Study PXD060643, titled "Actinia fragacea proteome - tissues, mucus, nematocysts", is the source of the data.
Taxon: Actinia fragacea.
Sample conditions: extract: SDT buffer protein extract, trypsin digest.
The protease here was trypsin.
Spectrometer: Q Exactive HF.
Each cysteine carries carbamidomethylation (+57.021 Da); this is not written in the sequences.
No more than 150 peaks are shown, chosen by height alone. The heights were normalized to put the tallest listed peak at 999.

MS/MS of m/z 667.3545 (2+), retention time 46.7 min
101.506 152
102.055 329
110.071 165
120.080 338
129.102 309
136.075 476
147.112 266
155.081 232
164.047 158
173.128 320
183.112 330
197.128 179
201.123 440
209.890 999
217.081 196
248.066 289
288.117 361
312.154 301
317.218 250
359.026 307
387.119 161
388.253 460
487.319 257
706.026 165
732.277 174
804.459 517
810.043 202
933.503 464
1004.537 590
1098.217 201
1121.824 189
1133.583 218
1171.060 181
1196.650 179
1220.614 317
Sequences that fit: {"LSEAESMVVAGIK": 0.99}
Modified residues: none | Formula: C57H100N14O20S | Theoretical neutral mass: 1332.6959 Da | Precursor mass error: -1.1 ppm | Share of listed intensity explained: 56% | Bonds covered: 9 of 12 | From protein: Uncharacterized protein LOC116290248 (LOC116290248, A0A6P8HKI2) | Protein positions: 89-101 | Order not shown by the fragments: S6-V8, G11-I12
Ions assigned:
* 147.112 = y1
* 317.218 = y3
* 388.253 = y4
* 487.319 = y5
* 804.459 = y8
* 933.503 = y9
* 1004.537 = y10
* 1133.583 = y11
* 1220.614 = y12
* 201.123 = b2
* 129.102 = y1-H2O
* 183.112 = b2-H2O
* 312.154 = b3-H2O
* 173.128 = a2
* 217.081 = internal SE
* 288.117 = internal SEA
* 102.055 = Imm-E